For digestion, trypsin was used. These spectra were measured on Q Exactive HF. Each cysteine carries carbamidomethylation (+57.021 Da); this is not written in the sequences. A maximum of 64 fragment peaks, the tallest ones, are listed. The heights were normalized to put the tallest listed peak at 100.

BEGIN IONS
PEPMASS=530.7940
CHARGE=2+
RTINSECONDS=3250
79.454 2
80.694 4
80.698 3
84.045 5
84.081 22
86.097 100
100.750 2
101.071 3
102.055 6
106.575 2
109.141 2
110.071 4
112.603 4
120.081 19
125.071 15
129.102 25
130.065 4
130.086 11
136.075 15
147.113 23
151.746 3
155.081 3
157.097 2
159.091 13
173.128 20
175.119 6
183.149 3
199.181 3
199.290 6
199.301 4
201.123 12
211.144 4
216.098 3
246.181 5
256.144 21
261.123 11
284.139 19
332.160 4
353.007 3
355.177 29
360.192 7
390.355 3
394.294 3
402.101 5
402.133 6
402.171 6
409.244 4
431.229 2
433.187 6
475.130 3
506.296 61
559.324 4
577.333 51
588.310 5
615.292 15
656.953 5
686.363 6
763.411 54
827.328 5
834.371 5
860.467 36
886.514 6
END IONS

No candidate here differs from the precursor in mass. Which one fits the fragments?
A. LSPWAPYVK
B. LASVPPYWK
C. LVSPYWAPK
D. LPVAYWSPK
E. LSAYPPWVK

Option A.

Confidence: confident
Ion assignments: 84.081 immonium K-NH3, 86.097 immonium L/I, 129.102 y1-H2O, 130.086 y1-NH3, 136.075 immonium Y, 147.113 y1, 159.091 immonium W, 173.128 a2, 201.123 b2, 246.181 y2, 256.144 PW-CO internal, 261.123 PY internal, 284.139 PW internal, 332.160 APY internal, 355.177 PWA internal, 360.192 PYV internal, 409.244 y3, 431.229 APYV internal, 506.296 y4, 577.333 y5, 615.292 PWAPY internal, 763.411 y6, 860.467 y7